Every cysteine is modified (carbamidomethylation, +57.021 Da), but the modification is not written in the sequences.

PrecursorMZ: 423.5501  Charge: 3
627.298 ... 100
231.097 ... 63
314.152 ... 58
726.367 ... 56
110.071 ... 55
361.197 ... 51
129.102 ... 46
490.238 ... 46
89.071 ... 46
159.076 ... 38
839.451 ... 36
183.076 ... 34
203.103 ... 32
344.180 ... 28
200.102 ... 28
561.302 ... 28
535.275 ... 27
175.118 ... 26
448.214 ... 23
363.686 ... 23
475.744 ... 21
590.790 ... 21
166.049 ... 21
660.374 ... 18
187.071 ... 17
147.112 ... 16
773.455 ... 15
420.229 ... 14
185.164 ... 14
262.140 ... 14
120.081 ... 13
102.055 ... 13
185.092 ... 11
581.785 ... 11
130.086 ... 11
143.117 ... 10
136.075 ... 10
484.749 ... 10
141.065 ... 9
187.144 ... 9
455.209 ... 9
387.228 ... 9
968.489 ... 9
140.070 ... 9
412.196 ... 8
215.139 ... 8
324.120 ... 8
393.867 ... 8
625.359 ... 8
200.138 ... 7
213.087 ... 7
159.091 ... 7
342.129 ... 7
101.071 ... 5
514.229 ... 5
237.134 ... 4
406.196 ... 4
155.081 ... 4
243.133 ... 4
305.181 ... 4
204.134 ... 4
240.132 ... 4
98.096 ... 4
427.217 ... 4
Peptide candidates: {"AQTELVHEWR": "99%"}
Formula: C56H85N17O17 | Theoretical neutral mass: 1267.6309 Da | Error: -1.9 ppm | Share of listed intensity explained: 62% | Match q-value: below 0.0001 | Source protein: PaaX family transcriptional regulator (RAM_25695, A0A9R0NZM2) | Protein positions: 199-208 | Protein's organism: Amycolatopsis mediterranei
Fragment matches: [(627.298, "y4"), (231.097, "internal-TE"), (314.152, "y4++"), (726.367, "y5"), (110.071, "immonium H"), (361.197, "y2"), (490.238, "y3"), (839.451, "y6"), (183.076, "b2-NH3"), (203.103, "internal-TE-CO"), (344.180, "internal-TEL"), (200.102, "b2"), (535.275, "y8++"), (175.118, "y1"), (363.686, "y5++"), (475.744, "y7-H2O++"), (590.790, "y9-NH3++"), (420.229, "y6++"), (102.055, "immonium E"), (484.749, "y7++"), (968.489, "y7"), (215.139, "internal-EL-CO"), (213.087, "internal-TE-H2O"), (159.091, "immonium W"), (101.071, "immonium Q"), (237.134, "internal-VH"), (243.133, "internal-EL")]

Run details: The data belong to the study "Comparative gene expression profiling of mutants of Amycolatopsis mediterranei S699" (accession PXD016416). The specimen is from Amycolatopsis mediterranei S699. Conditions of this sample: material: cells. Digestion: trypsin. Data were collected on Q Exactive.